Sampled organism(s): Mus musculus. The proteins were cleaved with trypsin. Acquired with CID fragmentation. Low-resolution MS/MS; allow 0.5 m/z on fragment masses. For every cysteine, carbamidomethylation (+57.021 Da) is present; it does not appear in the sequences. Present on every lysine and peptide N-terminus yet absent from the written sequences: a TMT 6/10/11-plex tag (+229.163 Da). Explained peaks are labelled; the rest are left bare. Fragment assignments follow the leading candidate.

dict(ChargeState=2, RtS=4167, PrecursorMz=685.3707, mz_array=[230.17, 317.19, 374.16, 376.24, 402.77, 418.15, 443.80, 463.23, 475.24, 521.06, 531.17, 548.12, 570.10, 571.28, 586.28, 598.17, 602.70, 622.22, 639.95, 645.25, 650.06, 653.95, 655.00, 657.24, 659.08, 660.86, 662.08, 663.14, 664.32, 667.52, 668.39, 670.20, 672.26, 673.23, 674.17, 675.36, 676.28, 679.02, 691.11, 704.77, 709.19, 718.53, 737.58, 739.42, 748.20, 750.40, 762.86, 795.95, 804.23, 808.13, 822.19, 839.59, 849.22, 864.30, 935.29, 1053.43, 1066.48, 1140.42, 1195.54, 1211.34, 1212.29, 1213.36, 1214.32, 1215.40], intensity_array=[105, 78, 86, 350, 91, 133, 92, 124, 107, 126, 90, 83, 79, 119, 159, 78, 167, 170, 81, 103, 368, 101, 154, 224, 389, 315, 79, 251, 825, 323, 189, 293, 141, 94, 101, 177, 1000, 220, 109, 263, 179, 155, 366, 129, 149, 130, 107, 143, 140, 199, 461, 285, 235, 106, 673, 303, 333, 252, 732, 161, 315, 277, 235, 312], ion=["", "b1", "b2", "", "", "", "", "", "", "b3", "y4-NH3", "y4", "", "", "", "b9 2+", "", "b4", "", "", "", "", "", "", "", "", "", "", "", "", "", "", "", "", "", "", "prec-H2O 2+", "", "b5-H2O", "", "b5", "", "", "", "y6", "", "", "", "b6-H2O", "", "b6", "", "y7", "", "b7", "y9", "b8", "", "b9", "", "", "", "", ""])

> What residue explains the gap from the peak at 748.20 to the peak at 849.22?
Delta = 101.02; match: threonine (T) (residue mass 101.05).

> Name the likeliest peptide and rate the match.
SGFTSLLMER
Confidence: 0.99
Could also be: nothing close

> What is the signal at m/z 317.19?
m/z 317.19 corresponds to b1, i.e. the first residue (S), charge 1+.

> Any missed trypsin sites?
None were missed.